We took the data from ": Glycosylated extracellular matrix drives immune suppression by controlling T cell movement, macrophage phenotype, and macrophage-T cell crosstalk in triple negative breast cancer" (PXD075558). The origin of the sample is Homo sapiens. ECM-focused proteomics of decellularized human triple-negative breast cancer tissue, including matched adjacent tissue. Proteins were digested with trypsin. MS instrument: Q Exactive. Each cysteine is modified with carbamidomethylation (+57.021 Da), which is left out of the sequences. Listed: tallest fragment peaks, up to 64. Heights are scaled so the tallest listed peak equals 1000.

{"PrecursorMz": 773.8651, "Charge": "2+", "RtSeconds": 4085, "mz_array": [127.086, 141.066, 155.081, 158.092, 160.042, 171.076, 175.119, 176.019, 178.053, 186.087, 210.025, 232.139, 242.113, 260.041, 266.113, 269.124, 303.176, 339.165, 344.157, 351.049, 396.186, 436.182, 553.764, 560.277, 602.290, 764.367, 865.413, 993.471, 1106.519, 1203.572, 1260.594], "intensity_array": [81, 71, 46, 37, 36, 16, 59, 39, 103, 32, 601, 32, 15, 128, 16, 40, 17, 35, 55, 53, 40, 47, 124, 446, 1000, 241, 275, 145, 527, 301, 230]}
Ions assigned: 127.086 (internal GP-CO), 141.066 (b2-H2O), 155.081 (internal GP), 158.092 (y1-NH3), 171.076 (internal P[Oxidation]G), 175.119 (y1), 186.087 (internal QG), 232.139 (y2), 242.113 (internal P[Oxidation]GA), 269.124 (b3-H2O), 303.176 (y3), 339.165 (internal PP[Oxidation]GA), 344.157 (b4), 396.186 (internal QGPP[Oxidation]), 553.764 (y12(2+)), 560.277 (y6), 602.290 (y13(2+)), 764.367 (y8), 865.413 (y9), 993.471 (y11), 1106.519 (y12), 1203.572 (y13), 1260.594 (y14)
Top candidate: GTQGPP[Oxidation]GATGFP[Oxidation]GSAGR (75%)